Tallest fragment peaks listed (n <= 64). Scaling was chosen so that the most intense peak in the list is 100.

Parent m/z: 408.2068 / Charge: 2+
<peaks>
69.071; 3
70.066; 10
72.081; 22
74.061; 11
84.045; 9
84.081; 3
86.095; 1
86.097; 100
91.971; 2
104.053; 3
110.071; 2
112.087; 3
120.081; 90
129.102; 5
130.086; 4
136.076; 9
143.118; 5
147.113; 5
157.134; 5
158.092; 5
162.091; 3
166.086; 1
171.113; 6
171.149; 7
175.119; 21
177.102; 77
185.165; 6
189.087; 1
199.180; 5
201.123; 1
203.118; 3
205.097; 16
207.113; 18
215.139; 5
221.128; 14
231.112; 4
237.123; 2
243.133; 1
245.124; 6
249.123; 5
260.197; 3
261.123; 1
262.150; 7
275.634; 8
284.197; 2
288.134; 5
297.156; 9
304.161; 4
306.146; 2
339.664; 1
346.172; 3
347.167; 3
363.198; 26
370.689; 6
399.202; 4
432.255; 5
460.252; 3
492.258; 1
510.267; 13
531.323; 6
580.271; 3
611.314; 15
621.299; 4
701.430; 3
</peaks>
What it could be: {"GFTFTSR": 0.98}
Calculated mass: 814.3974 Da
Cleavages seen: 5 of 6
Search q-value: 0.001
Neutral mass: 814.399 Da
Ions assigned: T immonium (74.06), R-NH3 immonium (112.09), F immonium (120.08), y1-NH3 (158.09), y1 (175.12), a2 (177.10), int TS (189.09), b2 (205.10), int FT-CO (221.13), int FT-H2O (231.11), y2-NH3 (245.12), int FT (249.12), y2 (262.15), b3-H2O (288.13), y5-H2O++ (297.16), b3 (306.15), y3-NH3 (346.17), y3 (363.20), y6-H2O++ (370.69), precursor-H2O++ (399.20), y4-H2O (492.26), y4 (510.27), y5 (611.31)

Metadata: The digesting enzyme was trypsin. Recorded with HCD fragmentation (instrument: Q Exactive).